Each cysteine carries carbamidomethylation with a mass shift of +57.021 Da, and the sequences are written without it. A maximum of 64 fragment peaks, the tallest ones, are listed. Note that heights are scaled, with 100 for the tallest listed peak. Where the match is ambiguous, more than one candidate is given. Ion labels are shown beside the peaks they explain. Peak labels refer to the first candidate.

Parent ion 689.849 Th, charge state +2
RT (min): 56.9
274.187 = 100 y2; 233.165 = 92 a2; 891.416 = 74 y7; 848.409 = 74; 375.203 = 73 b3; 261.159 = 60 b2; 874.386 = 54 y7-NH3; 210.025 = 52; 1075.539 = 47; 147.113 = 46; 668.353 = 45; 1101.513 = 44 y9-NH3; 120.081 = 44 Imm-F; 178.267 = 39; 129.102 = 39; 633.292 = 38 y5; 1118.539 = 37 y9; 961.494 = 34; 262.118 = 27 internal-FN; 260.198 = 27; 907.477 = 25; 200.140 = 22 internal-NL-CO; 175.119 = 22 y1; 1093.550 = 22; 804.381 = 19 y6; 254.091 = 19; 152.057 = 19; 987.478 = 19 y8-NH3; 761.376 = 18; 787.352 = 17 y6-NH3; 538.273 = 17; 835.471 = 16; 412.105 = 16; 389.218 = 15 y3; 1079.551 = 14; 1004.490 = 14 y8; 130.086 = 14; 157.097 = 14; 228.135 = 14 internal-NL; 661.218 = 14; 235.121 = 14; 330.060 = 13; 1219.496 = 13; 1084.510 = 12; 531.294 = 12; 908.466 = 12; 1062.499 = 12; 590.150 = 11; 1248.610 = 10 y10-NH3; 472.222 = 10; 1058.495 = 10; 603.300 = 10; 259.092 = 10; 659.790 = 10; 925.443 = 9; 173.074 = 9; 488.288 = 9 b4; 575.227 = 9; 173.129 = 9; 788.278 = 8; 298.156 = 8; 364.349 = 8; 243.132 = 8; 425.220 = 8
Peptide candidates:
* LFNLSK(+43.01)EDDVR: 90%
PTMs: carbamylation on K6 | Molecular formula: C59H95N17O21 | Bond coverage: 8 of 10 | Source protein: Small ribosomal subunit protein eS6 (Rps6, P62754) | Position in protein: 144-154 | Protein's organism: Mus musculus

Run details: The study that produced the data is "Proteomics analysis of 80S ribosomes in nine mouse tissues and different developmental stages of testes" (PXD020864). The sample was sourced from Mus musculus. Experimental condition: material: liver; time: adult; extract: 80S ribosome (monosome) proteins. The proteins underwent trypsin digestion. MS instrument: Orbitrap Fusion Lumos | fragmentation: HCD.